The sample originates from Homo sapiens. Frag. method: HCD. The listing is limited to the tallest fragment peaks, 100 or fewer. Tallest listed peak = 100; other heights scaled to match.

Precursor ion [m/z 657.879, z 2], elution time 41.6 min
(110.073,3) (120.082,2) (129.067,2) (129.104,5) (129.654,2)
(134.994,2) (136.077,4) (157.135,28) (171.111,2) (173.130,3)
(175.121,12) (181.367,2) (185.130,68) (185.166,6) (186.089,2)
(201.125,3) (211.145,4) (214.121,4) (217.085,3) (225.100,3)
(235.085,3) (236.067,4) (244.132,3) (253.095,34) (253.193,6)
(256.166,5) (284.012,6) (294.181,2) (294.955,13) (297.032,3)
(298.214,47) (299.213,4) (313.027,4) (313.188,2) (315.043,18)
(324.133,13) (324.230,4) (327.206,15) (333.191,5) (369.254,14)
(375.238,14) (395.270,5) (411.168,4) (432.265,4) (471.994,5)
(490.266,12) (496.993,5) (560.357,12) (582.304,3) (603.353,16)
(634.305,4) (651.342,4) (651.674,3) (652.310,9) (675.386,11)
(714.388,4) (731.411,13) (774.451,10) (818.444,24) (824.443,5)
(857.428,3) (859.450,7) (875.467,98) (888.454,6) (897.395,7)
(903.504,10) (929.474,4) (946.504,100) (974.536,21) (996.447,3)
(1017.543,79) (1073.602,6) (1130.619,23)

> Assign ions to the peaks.
175.121 is y1 | 375.238 is y3 | 490.266 is y4 | 603.353 is y5 | 731.411 is y6 | 818.444 is y7 | 875.467 is y8 | 946.504 is y9 | 1017.543 is y10 | 1130.619 is y11 | 185.130 is b2 | 298.214 is b3 | 369.254 is b4 | 714.388 is y6-NH3 | 929.474 is y9-NH3 | 157.135 is a2 | 129.067 is int. AG | 173.130 is int. TV-CO | 201.125 is int. TV | 217.085 is int. DT | 256.166 is int. LAA | 313.188 is int. LAAG

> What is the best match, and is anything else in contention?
{"ALLAAGSQLDTVR": "high, 99%"}

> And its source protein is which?
E3 ubiquitin-protein ligase UBR4 (UBR4, Q5T4S7), residues 972 to 984.

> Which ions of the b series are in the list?
b2, b3 and b4.